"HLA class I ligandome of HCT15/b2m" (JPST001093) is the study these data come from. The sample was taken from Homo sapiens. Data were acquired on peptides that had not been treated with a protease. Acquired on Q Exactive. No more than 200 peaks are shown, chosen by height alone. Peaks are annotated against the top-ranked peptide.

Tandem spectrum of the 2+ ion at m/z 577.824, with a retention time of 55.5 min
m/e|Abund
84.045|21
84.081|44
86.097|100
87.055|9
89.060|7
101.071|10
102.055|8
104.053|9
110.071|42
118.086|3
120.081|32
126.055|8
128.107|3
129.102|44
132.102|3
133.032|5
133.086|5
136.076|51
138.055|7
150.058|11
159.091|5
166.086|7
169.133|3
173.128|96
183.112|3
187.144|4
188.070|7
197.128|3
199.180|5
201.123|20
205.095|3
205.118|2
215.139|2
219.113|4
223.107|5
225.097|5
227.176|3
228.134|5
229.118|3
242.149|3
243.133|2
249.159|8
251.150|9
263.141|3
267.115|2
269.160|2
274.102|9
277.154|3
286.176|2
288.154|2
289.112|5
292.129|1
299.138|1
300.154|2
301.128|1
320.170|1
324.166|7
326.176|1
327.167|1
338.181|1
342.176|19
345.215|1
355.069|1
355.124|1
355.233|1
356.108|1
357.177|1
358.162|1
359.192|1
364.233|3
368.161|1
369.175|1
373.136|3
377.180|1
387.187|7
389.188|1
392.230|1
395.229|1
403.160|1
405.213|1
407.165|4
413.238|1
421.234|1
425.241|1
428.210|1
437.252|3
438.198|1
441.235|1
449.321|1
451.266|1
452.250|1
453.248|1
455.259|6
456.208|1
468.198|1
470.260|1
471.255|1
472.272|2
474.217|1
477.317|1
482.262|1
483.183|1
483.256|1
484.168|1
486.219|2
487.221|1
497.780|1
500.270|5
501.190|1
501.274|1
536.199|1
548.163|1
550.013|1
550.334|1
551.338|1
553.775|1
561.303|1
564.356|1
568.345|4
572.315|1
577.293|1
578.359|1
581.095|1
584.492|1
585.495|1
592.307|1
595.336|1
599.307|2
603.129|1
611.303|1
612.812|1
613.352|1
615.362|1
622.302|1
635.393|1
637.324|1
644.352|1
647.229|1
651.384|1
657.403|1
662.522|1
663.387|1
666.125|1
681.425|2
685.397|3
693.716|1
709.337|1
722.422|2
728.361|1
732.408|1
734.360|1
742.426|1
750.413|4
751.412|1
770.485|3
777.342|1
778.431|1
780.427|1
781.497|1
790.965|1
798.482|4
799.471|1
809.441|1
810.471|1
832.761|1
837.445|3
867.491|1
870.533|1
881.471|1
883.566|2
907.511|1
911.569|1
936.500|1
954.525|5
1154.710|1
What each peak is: 86.097 -> imm(L/I) | 173.128 -> a2 | 110.071 -> imm(H) | 84.045 -> imm(E-H2O) | 201.123 -> b2 | 342.176 -> y3 | 251.150 -> internal LH | 274.102 -> internal SGE | 102.055 -> imm(E) | 324.166 -> y3-H2O | 387.187 -> internal LSGE | 455.259 -> y4 | 954.525 -> y9 | 199.180 -> internal II-CO | 225.097 -> internal HS | 568.345 -> y5 | 437.252 -> y4-H2O | 118.086 -> y1 | 364.233 -> internal ILH | 183.112 -> b2-H2O | 227.176 -> internal II | 300.154 -> internal GEI | 681.425 -> y6 | 243.133 -> internal EI | 215.139 -> internal EI-CO | 205.118 -> y2 | 288.154 -> b3 | 451.266 -> internal ILHS | 867.491 -> y8 | 550.334 -> y5-H2O | 456.208 -> b5-H2O | 413.238 -> internal GEII | 338.181 -> internal LHS | 327.167 -> b4-H2O | 320.170 -> internal LHS-H2O | 474.217 -> b5 | 477.317 -> internal IILH | 810.471 -> y7 | 425.241 -> y8-H2O^2+ | 551.338 -> y5-H2O M+1
Suggested sequence: SLSGEIILHSV (firm)
Formula: C51H87N13O17
Bonds covered: 9 of 10
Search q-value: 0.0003
Protein: Protein NEDD1 (NEDD1, Q8NHV4)
Position in protein: 138-148